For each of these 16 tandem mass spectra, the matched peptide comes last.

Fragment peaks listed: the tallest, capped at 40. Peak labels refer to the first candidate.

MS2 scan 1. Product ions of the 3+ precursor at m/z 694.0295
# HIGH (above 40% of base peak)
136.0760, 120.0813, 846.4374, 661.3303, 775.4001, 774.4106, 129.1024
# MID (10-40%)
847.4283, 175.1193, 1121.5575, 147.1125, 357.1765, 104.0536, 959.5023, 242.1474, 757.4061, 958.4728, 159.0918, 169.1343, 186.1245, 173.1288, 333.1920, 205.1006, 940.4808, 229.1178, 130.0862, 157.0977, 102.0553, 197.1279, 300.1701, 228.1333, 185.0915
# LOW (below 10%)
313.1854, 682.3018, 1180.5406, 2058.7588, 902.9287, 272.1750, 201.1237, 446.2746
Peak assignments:
y1: 175.1193
y4: 446.2746
y7: 775.4001
y8: 846.4374
y9: 959.5023
b5: 661.3303
b6: 774.4106
b9: 1121.5575
b8-H2O: 940.4808
int. PS-CO: 157.0977
int. PS: 185.0915
int. DI-CO: 201.1237
int. DI: 229.1178
immonium E: 102.0553
immonium F: 120.0813
immonium Y: 136.0760
Peptide: IRFEDIPSYIADDVVATR - 90%
Modified residues: none
Cleavages seen: 7 of 17
Protein's organism: Trypanosoma brucei
Observed mass: 2079.067 Da
Order not shown by the fragments: I1-D5, P7-Y9, D12-V14, V15-T17

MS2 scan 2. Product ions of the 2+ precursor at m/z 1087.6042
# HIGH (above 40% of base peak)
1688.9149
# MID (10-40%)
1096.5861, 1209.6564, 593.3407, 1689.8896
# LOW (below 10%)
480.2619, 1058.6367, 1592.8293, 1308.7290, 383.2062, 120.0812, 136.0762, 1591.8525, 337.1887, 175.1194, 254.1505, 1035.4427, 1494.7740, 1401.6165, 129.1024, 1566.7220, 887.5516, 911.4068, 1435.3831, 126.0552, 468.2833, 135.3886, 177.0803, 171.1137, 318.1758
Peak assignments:
y1: 175.1194
y10: 1096.5861
y11: 1209.6564
y12: 1308.7290
y14: 1591.8525
y15: 1688.9149
b2: 171.1137
b5-H2O: 468.2833
int. PWV: 383.2062
int. PPWV: 480.2619
int. PPWVI: 593.3407
immonium Y: 136.0762
Peptide: LGITTPPWVIPAYAYVLGSR - 90%
Modified residues: none
Cleavages seen: 7 of 19
Protein's organism: Trypanosoma brucei
Observed mass: 2173.194 Da
Order not shown by the fragments: L1-G2, I3-T5, P7-W8, P11-S19

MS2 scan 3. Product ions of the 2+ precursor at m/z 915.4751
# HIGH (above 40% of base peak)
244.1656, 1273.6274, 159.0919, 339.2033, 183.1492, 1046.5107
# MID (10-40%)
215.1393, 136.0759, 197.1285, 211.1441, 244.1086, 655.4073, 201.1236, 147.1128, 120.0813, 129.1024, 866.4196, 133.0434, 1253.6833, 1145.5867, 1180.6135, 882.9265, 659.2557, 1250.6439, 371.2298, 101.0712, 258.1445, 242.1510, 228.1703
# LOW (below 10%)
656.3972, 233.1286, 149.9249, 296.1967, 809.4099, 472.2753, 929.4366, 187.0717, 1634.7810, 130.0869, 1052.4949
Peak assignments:
y1: 147.1128
y2: 244.1656
y4: 472.2753
y6: 656.3972
y9: 1046.5107
y10: 1145.5867
b2: 215.1393
b4: 371.2298
y1-H2O: 129.1024
y1-NH3: 130.0869
b2-H2O: 197.1285
b3-H2O: 296.1967
int. TV: 201.1236
int. GW: 244.1086
int. TVG: 258.1445
immonium C(cam): 133.0434
immonium W: 159.0919
Peptide: ITVGWGAVTEC(cam)LALDPK - 99%
Modified residues: carbamidomethylation on C11
Cleavages seen: 8 of 16
Protein's organism: Trypanosoma brucei
Observed mass: 1828.936 Da
Order not shown by the fragments: I1-T2, V3-G4, W5-A7, T9-C11, L12-A13, L14-D15

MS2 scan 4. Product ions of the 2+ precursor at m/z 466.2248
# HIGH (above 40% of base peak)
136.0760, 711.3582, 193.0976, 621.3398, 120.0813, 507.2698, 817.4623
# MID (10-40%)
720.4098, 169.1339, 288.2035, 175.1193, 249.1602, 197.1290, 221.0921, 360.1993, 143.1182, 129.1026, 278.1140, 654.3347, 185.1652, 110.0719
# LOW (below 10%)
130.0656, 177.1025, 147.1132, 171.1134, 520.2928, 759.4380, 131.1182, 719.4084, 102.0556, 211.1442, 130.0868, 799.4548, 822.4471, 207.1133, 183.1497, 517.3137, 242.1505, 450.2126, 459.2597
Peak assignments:
y1: 175.1193
y3: 360.1993
y4: 507.2698
y5: 654.3347
y6: 711.3582
b2: 221.0921
b3: 278.1140
a2: 193.0976
immonium F: 120.0813
immonium Y: 136.0760
Peptide: GYGFFANR - 99%
Modified residues: none
Cleavages seen: 5 of 7
Observed mass: 930.435 Da
Order not shown by the fragments: G1-Y2, A6-N7

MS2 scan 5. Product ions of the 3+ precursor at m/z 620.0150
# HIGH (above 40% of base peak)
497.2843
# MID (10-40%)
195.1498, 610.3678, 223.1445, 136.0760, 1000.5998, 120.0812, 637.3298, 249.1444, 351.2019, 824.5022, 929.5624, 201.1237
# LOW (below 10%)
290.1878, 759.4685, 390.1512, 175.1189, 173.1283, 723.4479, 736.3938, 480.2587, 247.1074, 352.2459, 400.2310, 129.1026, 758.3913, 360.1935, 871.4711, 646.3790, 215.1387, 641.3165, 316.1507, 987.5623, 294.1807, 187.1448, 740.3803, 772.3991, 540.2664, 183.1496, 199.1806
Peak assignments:
y1: 175.1189
y3: 400.2310
y4: 497.2843
y4++: 249.1444
y5: 610.3678
y6: 723.4479
y7: 824.5022
y8: 987.5623
b2: 201.1237
b3: 316.1507
b7: 758.3913
b8: 871.4711
y4-NH3: 480.2587
b7-H2O: 740.3803
a2: 173.1283
int. TL-CO: 187.1448
int. TL: 215.1387
immonium Y: 136.0760
Peptide: VTDVETLLYTLLPPQR - 99%
Modified residues: none
Cleavages seen: 10 of 15
Protein's organism: Trypanosoma brucei
Observed mass: 1857.023 Da
Order not shown by the fragments: V1-T2, V4-L7, P14-Q15

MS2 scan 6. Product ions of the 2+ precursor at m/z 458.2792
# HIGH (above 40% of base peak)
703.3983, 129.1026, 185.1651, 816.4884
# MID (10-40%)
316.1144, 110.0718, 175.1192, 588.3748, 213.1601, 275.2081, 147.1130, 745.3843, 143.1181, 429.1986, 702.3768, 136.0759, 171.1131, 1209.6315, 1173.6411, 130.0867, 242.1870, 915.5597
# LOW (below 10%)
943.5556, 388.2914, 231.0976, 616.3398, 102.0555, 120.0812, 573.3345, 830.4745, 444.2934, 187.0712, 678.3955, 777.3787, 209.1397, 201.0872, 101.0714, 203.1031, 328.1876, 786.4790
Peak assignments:
y1: 147.1130
y2: 275.2081
y3: 388.2914
y5: 588.3748
y6: 703.3983
y7: 816.4884
b2: 213.1601
b3: 328.1876
y1-H2O: 129.1026
y1-NH3: 130.0867
a2: 185.1651
int. DA: 187.0712
int. AE: 201.0872
int. IK: 242.1870
int. DAE: 316.1144
int. LDAE: 429.1986
immonium E: 102.0555
Peptide: VLDAEIKK - 99%
Modified residues: none
Cleavages seen: 6 of 7
Protein's organism: Trypanosoma brucei
Observed mass: 914.544 Da
Order not shown by the fragments: A4-E5

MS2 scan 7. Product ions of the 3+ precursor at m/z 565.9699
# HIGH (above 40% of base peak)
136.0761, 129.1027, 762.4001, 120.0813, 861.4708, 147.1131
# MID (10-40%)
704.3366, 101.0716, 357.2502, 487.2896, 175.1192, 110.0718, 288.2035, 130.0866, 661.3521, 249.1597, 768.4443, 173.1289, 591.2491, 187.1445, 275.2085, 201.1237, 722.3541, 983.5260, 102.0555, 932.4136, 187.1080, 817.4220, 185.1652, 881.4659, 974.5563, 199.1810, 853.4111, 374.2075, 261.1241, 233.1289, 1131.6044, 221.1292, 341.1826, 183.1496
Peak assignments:
y1: 147.1131
y2: 275.2085
y4: 487.2896
y6: 661.3521
y7: 762.4001
y8: 861.4708
y9: 974.5563
b6: 722.3541
y1-H2O: 129.1027
y1-NH3: 130.0866
y3-NH3++: 187.1080
b6-H2O: 704.3366
b7-H2O: 817.4220
a1: 101.0716
int. VT-CO: 173.1289
int. VT: 201.1237
int. YP-CO: 233.1289
int. YP: 261.1241
int. PDK: 341.1826
int. PYL: 374.2075
immonium Y: 136.0761
Peptide: QGYPYLIVTSSPDKK - 99%
Modified residues: none
Cleavages seen: 7 of 14
Protein's organism: Trypanosoma brucei
Observed mass: 1694.888 Da
Order not shown by the fragments: Q1-L6, P12-D13

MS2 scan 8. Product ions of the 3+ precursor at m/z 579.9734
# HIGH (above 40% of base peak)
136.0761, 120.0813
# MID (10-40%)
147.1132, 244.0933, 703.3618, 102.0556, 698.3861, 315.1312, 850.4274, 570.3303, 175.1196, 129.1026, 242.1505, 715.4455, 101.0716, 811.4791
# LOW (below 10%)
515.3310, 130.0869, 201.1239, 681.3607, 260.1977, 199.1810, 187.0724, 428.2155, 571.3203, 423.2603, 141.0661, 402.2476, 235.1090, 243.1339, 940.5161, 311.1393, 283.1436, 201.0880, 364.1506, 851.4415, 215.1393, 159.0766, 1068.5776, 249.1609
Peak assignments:
y1: 147.1132
y2: 260.1977
y3: 423.2603
y4: 570.3303
y5: 698.3861
y6: 811.4791
y7: 940.5161
y9: 1068.5776
b2: 187.0724
b3: 244.0933
b4: 315.1312
b5: 428.2155
y1-H2O: 129.1026
y1-NH3: 130.0869
y5-NH3: 681.3607
a2: 159.0766
int. AE: 201.0880
int. LE-CO: 215.1393
int. LQ: 242.1505
int. LE: 243.1339
int. FY-CO: 283.1436
int. FY: 311.1393
immonium Q: 101.0716
immonium E: 102.0556
immonium F: 120.0813
immonium Y: 136.0761
Peptide: ADGALLEGAELQFYLK - 99%
Modified residues: none
Cleavages seen: 12 of 15
Protein's organism: Trypanosoma brucei
Observed mass: 1736.898 Da
Order not shown by the fragments: A1-D2, L6-E7, G8-A9

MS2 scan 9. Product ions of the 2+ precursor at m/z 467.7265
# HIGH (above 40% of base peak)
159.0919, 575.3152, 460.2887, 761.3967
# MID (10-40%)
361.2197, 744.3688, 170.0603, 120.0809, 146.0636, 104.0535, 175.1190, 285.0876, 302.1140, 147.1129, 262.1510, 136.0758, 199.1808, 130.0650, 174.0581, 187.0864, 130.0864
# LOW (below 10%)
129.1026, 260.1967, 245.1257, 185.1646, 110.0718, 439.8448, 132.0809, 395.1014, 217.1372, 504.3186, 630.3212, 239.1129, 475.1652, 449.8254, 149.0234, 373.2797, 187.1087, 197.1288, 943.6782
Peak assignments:
y1: 175.1190
y2: 262.1510
y3: 361.2197
y4: 460.2887
y5: 575.3152
y6: 761.3967
b1: 174.0581
b3: 475.1652
y2-NH3: 245.1257
y6-NH3: 744.3688
a1: 146.0636
int. VS: 187.1087
int. WD: 302.1140
immonium M: 104.0535
immonium W: 159.0919
Peptide: (ac)-MWDVVSR - 99%
Modified residues: acetylation on the N-terminus
Cleavages seen: 6 of 6
Protein's organism: Trypanosoma brucei
Observed mass: 933.438 Da
Order not shown by the fragments: none

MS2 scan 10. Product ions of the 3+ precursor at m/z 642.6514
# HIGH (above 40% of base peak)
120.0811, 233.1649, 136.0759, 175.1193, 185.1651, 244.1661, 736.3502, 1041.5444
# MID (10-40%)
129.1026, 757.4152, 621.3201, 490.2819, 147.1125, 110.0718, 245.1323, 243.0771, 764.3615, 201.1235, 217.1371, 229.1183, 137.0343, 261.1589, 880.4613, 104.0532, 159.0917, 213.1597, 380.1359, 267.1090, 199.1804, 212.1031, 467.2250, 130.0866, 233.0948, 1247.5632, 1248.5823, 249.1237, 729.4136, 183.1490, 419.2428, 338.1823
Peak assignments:
y1: 175.1193
y3: 419.2428
y4: 490.2819
y5: 621.3201
y6: 736.3502
y11: 1247.5632
b2: 213.1597
a2: 185.1651
int. SLH: 338.1823
int. SLHE: 467.2250
immonium M: 104.0532
immonium H: 110.0718
Peptide: VLSLHEPIDDADMAMLR - 90%
Modified residues: none
Cleavages seen: 7 of 16
Protein's organism: Trypanosoma brucei
Observed mass: 1924.932 Da
Order not shown by the fragments: V1-L2, S3-E6, P7-A11, M15-L16

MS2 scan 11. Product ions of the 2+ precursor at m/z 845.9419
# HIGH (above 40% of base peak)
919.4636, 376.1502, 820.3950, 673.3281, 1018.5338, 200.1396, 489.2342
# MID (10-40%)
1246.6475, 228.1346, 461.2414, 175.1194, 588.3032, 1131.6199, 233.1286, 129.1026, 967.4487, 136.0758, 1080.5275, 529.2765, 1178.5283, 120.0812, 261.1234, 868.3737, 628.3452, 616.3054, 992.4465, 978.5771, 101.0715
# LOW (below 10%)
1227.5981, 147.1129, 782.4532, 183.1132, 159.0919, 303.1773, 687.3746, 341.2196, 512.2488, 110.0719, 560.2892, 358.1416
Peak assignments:
y1: 175.1194
y4: 529.2765
y5: 616.3054
y6: 673.3281
y7: 820.3950
y8: 919.4636
y9: 1018.5338
y10: 1131.6199
y11: 1246.6475
y4-NH3: 512.2488
int. PY-CO: 233.1286
int. PY: 261.1234
int. PYD: 376.1502
int. PYDI: 489.2342
int. PYDIV: 588.3032
int. PYDIVV: 687.3746
immonium Q: 101.0715
immonium F: 120.0812
immonium Y: 136.0758
Peptide: LAPYDIVVFGSPQER - 99%
Modified residues: none
Cleavages seen: 9 of 14
Protein's organism: Trypanosoma brucei
Observed mass: 1689.869 Da
Order not shown by the fragments: L1-Y4, P12-E14

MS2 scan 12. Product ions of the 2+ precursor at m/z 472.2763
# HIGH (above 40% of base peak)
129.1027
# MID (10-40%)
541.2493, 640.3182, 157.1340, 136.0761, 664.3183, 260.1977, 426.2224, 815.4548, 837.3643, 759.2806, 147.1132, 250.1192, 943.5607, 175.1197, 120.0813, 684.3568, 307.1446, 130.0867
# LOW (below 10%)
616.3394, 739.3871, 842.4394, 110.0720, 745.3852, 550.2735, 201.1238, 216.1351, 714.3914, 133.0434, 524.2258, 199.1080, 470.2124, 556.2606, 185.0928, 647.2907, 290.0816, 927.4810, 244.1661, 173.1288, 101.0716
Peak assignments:
y1: 147.1132
y2: 260.1977
y7: 815.4548
b6: 684.3568
y1-H2O: 129.1027
y1-NH3: 130.0867
Peptide: KPETIDLK - 90%
Modified residues: none
Cleavages seen: 3 of 7
Protein's organism: Trypanosoma brucei
Observed mass: 942.538 Da
Order not shown by the fragments: P2-D6

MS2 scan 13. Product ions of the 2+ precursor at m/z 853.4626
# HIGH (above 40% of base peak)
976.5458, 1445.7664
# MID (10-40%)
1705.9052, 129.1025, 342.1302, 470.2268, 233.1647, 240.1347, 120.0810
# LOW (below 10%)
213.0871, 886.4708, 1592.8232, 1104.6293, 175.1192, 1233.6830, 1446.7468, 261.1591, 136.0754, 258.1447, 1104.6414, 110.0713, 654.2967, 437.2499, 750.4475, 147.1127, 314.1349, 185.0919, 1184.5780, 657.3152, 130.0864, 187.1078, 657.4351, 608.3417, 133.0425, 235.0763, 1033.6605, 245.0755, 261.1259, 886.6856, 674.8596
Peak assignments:
y1: 175.1192
y3: 437.2499
y6: 750.4475
y8: 976.5458
y9: 1104.6414
y10: 1233.6830
y11++: 674.8596
y12: 1445.7664
y13: 1592.8232
b2: 261.1591
y10-H2O++: 608.3417
b8-NH3++: 470.2268
a2: 233.1647
precursor: 1705.9052
int. PD-CO: 185.0919
int. PD: 213.0871
int. EK-H2O: 240.1347
int. DE: 245.0755
int. EK: 258.1447
int. PDE: 342.1302
immonium F: 120.0810
immonium Y: 136.0754
Peptide: LFPDEKPETIVVYR - 99%
Modified residues: none
Cleavages seen: 9 of 13
Protein's organism: Trypanosoma brucei
Observed mass: 1704.911 Da
Order not shown by the fragments: P7-E8, T9-V11, V12-Y13

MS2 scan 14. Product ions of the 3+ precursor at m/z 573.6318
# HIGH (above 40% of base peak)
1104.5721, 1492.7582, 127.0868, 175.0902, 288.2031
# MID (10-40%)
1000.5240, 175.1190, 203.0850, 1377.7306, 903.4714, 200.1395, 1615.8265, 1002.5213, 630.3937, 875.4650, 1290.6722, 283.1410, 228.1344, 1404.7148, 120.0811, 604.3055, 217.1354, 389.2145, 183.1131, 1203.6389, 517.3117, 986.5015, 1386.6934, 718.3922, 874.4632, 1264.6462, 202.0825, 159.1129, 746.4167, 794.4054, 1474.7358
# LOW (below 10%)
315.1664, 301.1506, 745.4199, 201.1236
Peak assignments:
y1: 175.1190
y3: 389.2145
y4: 517.3117
y5: 630.3937
y6: 745.4199
y7: 874.4632
y8: 1002.5213
b2: 203.0850
y12-NH3: 1386.6934
a2: 175.0902
int. NSV-H2O: 283.1410
int. NSV: 301.1506
int. LNS: 315.1664
Peptide: AMLNSVTQEDLKVDR - 99%
Modified residues: none
Cleavages seen: 8 of 14
Protein's organism: Trypanosoma brucei
Observed mass: 1717.874 Da
Order not shown by the fragments: A1-M2, L3-T7, V13-D14

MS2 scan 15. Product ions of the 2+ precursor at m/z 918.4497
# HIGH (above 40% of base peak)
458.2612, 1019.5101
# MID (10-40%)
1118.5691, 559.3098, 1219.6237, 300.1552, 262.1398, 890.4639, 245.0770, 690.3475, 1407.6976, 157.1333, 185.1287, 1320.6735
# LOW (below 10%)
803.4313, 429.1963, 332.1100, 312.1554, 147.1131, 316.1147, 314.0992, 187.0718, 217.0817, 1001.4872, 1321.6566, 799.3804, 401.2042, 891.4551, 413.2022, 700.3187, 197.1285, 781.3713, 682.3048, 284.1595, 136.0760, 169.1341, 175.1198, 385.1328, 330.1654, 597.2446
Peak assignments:
y1: 147.1131
y2: 262.1398
y4: 458.2612
y5: 559.3098
y6: 690.3475
y7: 803.4313
y8: 890.4639
y9: 1019.5101
y10: 1118.5691
y11: 1219.6237
y12: 1320.6735
y13: 1407.6976
b2: 185.1287
b3: 300.1552
b4: 429.1963
y9-H2O: 1001.4872
b7-H2O: 700.3187
b8-H2O: 799.3804
a2: 157.1333
a4: 401.2042
int. PV-CO: 169.1341
int. AD: 187.0718
int. PV: 197.1285
int. ES: 217.0817
int. DE: 245.0770
int. PVD: 312.1554
int. DES-H2O: 314.0992
int. ADE: 316.1147
int. TVE: 330.1654
int. DES: 332.1100
int. TPVD: 413.2022
Peptide: LADESTTVESLMTPVDK - 99%
Modified residues: none
Cleavages seen: 14 of 16
Protein's organism: Trypanosoma brucei
Observed mass: 1834.885 Da
Order not shown by the fragments: L1-A2, P14-V15

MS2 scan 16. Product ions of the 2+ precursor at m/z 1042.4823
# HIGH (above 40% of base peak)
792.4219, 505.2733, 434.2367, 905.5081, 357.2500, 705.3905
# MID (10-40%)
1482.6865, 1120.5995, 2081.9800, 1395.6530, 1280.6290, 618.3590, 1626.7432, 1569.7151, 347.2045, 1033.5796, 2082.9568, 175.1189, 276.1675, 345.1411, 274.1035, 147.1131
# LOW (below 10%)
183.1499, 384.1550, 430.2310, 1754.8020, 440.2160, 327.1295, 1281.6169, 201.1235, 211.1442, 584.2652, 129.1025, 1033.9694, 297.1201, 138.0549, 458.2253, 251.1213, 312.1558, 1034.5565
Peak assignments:
y1: 175.1189
y2: 276.1675
y3: 347.2045
y4: 434.2367
y5: 505.2733
y6: 618.3590
y7: 705.3905
y8: 792.4219
y9: 905.5081
y11: 1120.5995
y12: 1280.6290
y13: 1395.6530
y14: 1482.6865
y15: 1569.7151
y16: 1626.7432
y18: 1754.8020
b2: 201.1235
b5: 458.2253
b3-H2O: 312.1558
b5-H2O: 440.2160
b7-H2O: 584.2652
a5: 430.2310
precursor-NH3++: 1033.9694
int. SEG: 274.1035
int. SEGA: 345.1411
Peptide: LSEGAGSSDC(cam)SQLSSLASATR - 99%
Modified residues: carbamidomethylation on C10
Cleavages seen: 17 of 20
Protein's organism: Trypanosoma brucei
Observed mass: 2082.950 Da
Order not shown by the fragments: L1-S2, G4-A5, S11-Q12

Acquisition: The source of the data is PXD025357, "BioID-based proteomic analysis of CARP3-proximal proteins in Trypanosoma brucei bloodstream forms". Sample from Trypanosoma brucei. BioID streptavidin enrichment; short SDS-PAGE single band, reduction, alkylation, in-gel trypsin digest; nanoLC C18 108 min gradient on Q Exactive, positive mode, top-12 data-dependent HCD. The sample was digested using trypsin. Data were collected on Q Exactive. Charge deconvolution was applied to those fragments whose charge was readable.